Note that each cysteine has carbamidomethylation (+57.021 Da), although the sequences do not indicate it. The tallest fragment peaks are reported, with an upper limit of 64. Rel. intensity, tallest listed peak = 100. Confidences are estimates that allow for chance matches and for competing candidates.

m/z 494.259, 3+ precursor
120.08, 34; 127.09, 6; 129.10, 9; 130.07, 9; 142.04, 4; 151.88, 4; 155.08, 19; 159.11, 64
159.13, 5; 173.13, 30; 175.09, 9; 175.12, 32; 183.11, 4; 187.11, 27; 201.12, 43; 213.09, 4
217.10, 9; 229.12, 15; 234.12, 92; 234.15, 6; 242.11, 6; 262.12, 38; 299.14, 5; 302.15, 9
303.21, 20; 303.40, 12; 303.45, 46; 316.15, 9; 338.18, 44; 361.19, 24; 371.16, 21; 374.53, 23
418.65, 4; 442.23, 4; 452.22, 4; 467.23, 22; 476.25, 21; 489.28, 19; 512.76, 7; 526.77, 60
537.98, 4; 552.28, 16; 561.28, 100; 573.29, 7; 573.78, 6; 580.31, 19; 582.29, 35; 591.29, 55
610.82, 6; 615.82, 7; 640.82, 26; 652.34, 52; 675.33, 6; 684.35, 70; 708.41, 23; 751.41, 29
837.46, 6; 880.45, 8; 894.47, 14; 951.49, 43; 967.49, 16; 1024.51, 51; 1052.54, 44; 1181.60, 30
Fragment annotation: 175.12 y1 +R, 338.18 y2 +Y, 467.23 y3 +E, 580.31 y4 +I, 708.41 y5 +K, 837.46 y6 +E, 894.47 y7 +G, 951.49 y8 +G, 476.25 y8++, 1052.54 y9 +T, 526.77 y9++, 1181.60 y10 +E, 591.29 y10++, 640.82 y11++ +V, 684.35 y12++ +S, 201.12 b2 +IS, 582.29 y10-H2O++, 675.33 y12-H2O++, 183.11 b2-H2O, 442.23 b9-H2O++, 173.13 a2, 159.11 SV-CO internal, 187.11 SV internal, 229.12 VE internal, 316.15 SVE internal
Best hit: ISVETGGEKIEYR
Probability: 99%
Next best: -
Modifications: none
Formula: C64H105N17O23
Bonds covered: 12 of 12
Species: Drosophila virilis
Precursor neutral mass: 1479.755 Da
Residues the ladder does not order: none
Probable second peptide in the scan: NFVPGSEVYGEKR (3+), giving 262.12 b2, 303.21 y2, 361.19 b3, 489.28 y4, 652.34 y5, 751.41 y6, 880.45 y7, 967.49 y8, 1024.51 y9

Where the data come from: The sample analysed here came from Drosophila virilis. The study asks how the dosage compensation complex selects X-chromosome binding sites in Drosophila virilis compared with D. melanogaster. FLAG-tagged virilis MSL2 was affinity-purified and its interacting proteins identified by label-free mass spectrometry against FLAG-only control pull-downs, with 4 biological replicates each. The sample: treatment: FLAG pull-down of MSL2vir-FLAG; extract: anti-FLAG affinity purification, on-bead tryptic digest. The peptides come from proteins digested with trypsin. Spectra from Q Exactive HF, fragmentation method HCD.